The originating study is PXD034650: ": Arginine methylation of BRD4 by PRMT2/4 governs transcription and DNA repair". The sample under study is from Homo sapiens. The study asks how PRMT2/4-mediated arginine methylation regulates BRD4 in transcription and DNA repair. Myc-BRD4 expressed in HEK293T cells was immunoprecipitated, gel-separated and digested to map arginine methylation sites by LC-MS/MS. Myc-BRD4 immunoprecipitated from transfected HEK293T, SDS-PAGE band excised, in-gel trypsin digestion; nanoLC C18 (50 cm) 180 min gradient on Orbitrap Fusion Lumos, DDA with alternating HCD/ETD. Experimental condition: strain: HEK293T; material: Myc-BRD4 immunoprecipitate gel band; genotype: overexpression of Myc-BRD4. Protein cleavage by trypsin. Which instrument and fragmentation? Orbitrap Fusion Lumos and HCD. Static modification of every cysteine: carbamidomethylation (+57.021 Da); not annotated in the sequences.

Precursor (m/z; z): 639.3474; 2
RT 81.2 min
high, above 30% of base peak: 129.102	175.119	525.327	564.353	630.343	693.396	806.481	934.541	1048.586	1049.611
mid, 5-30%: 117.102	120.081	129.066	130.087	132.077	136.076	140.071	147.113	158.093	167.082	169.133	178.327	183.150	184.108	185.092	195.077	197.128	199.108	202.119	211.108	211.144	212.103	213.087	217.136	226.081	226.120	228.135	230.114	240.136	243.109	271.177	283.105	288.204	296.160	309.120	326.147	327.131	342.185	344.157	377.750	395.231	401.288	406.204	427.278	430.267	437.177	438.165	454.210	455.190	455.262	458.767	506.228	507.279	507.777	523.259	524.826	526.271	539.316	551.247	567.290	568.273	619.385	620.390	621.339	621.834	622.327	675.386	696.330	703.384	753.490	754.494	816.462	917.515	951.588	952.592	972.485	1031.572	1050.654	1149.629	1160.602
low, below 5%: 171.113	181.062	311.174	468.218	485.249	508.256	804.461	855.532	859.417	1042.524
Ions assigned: y1 +R (175.119), y2 +L (288.204), y3 +L (401.288), y4 +Y (564.353), y5 +Q[Deamidated] (693.396), y6 +L (806.481), y7 +Q (934.541), y8 +N (1048.586), y9 +T (1149.629), b2 +QT (230.114), b3 +N (344.157), y1-NH3 (158.093), y2-NH3 (271.177), y6-NH3(2+) (395.231), y7-NH3 (917.515), b2-H2O (212.103), b2-NH3 (213.087), b3-H2O (326.147), b3-NH3 (327.131), b4-H2O (454.210), b4-NH3 (455.190), b5-H2O (567.290), b5-NH3 (568.273), b6-H2O (696.330), b8-H2O (972.485), a2 (202.119), precursor-H2O(2+) (630.343), internal NQ (243.109), immonium Y (136.076)
Possible peptides:
* QTNQLQ[Deamidated]YLLR, 0.99
Molecular formula: C56H92N16O18; Theoretical neutral mass: 1276.6776 Da; Precursor error: +2.1 ppm; Matched intensity: 50%; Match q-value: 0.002; Residues whose order the peaks leave open: none